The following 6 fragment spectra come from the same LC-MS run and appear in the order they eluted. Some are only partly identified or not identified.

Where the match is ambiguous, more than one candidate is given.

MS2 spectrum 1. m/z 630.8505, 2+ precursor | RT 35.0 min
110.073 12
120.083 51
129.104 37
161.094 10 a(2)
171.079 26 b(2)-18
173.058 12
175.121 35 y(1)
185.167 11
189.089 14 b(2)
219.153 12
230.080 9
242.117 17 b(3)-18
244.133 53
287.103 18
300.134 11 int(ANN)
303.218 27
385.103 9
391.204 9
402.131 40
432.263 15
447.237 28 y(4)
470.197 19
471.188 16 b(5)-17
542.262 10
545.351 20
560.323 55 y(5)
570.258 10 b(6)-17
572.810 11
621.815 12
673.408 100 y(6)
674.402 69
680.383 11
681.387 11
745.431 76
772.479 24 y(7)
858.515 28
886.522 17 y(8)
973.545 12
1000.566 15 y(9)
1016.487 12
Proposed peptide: STANNVIINTGR via the M+1 peak (99%)
PTMs: none

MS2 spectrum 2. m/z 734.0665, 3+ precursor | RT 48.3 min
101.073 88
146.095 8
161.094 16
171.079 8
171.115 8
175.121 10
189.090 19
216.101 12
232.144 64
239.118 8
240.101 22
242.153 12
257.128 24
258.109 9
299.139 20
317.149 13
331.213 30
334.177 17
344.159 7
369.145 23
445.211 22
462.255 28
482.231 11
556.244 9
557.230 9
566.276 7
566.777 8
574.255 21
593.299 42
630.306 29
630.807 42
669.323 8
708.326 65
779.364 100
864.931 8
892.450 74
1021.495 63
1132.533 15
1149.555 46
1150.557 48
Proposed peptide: unknown

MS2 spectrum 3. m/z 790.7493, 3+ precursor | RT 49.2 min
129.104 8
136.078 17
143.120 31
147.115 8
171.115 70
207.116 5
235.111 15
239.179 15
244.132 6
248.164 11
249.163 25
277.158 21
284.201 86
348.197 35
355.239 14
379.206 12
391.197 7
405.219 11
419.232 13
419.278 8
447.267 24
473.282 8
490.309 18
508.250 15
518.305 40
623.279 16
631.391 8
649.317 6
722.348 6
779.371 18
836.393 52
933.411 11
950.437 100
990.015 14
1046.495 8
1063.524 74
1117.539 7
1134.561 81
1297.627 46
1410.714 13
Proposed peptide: none found

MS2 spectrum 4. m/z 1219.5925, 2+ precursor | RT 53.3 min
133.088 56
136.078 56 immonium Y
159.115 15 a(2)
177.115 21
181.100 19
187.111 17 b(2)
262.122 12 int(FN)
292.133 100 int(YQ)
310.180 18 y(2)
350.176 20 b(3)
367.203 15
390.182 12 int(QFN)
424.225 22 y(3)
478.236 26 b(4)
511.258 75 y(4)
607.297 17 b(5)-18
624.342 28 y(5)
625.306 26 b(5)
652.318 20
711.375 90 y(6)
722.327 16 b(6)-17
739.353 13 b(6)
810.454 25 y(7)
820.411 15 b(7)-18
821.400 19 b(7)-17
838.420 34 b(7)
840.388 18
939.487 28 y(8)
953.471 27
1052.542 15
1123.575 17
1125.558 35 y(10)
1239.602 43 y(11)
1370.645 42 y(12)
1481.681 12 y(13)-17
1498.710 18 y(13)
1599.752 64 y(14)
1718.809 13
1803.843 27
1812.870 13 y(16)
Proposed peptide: SVYQFNVTQMNGEEVSLSNYK via the M+1 peak (99%)
PTMs: none
From protein: Glutathione peroxidase (CKN69_00690, A0A2R7ZY97)

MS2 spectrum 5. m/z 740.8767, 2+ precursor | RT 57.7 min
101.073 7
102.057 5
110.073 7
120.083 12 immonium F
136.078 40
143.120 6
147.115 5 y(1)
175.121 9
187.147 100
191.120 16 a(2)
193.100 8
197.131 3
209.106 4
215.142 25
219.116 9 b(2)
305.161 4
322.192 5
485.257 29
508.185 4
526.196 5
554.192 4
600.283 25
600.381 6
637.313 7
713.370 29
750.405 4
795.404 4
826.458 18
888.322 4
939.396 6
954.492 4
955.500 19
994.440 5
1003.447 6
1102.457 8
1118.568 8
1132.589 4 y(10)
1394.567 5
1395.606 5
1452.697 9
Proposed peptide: AFEDGSELEELLK via the M+1 peak (35%)

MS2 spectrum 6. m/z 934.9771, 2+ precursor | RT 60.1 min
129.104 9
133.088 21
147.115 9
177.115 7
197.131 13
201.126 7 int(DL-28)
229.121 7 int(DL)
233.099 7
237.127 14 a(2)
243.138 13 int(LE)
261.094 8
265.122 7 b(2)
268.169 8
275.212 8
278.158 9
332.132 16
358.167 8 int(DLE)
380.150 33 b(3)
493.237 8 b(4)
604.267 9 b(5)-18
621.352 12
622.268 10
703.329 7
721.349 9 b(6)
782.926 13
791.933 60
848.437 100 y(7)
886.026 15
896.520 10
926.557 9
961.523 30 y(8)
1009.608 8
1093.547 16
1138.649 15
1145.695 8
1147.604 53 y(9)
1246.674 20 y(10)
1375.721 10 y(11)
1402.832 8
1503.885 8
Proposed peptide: TYDLEVWIPAQETFR via the M+1 peak (85%); else TYDLEVWIPAQDVYR via the M+1 peak (15%)
PTMs: none
From protein: Serine--tRNA ligase (serS, A0AAW8RA39)

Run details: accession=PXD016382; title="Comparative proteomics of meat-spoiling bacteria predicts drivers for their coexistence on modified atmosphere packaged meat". Protease: trypsin. How were the spectra acquired? On Q Exactive HF-X, using HCD.